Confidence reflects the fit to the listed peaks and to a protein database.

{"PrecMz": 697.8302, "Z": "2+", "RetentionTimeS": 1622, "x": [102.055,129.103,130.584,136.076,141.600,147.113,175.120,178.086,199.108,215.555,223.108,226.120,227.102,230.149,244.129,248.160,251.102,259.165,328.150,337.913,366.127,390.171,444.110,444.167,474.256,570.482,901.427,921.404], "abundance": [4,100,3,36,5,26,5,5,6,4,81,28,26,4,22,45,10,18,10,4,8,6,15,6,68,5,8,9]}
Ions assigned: 102.06 imm(E); 129.10 y1-H2O; 136.08 imm(Y); 147.11 y1; 199.11 int. PE-CO; 223.11 a2; 227.10 int. PE; 230.15 y2-H2O; 244.13 int. DK; 248.16 y2; 251.10 b2; 328.15 int. PET; 366.13 b3; 474.26 y4; 901.43 y7; 921.40 b7
Likeliest peptide: SYDKYTYPETK (confident, 99%)
Modifications: none
Formula: C64H91N13O22
Calculated mass: 1393.6402 Da
Error: +4.1 ppm
Backbone bonds with an ion: 6 of 10
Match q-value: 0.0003
Protein: Uncharacterized protein (HMPREF9195_01318, A0AA87NPZ7)
Neutral mass: 1393.646 Da

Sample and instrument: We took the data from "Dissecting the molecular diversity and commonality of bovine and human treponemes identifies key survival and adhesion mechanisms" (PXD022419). Sample details: material: cell pellet. Protease: trypsin. The spectra were recorded on Q Exactive.